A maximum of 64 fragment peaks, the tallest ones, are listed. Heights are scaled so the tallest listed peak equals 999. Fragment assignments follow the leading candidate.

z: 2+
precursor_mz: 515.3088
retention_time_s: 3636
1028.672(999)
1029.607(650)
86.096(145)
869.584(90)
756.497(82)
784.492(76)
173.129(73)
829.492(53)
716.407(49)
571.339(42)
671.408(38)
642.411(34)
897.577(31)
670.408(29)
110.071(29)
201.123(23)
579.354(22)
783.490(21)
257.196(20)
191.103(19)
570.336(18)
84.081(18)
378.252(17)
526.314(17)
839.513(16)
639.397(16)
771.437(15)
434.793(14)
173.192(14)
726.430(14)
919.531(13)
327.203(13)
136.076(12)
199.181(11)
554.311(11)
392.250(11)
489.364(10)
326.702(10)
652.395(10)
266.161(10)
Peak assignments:
  84.081 immonium K-NH3
  86.096 immonium L/I
  110.071 immonium H
  173.129 a2+
  191.103 y2+
  201.123 b2+
  716.407 y6+
  726.430 b6+
  829.492 y7+
  839.513 b7+
  1029.607 p+
Likeliest peptide: SIIHKFLTA
Confidence in the match: confident, 99%
PTMs: none
Precursor error: +1.1 ppm
Matched intensity: 39%
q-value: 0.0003
From protein: WW domain-containing adapter protein with coiled-coil (WAC, Q9BTA9)
Species: Homo sapiens
Neutral mass: 1028.603 Da
Stretches of unproven order: S1-I2, H4-F6, T8-A9

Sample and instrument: Taxon: Homo sapiens. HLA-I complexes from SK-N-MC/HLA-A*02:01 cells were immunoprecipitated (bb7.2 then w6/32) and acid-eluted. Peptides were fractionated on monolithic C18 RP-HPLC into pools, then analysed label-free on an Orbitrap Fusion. Sample details: run type: fraction series; strain: SK-N-MC expressing HLA-A*02:01; material: cells; health: Ewing sarcoma; treatment: untreated; extract: HLA class I peptides (bb7.2 immunoprecipitation); fraction: 5. No digest: the peptides were measured without adding a protease. Recorded on Orbitrap Fusion.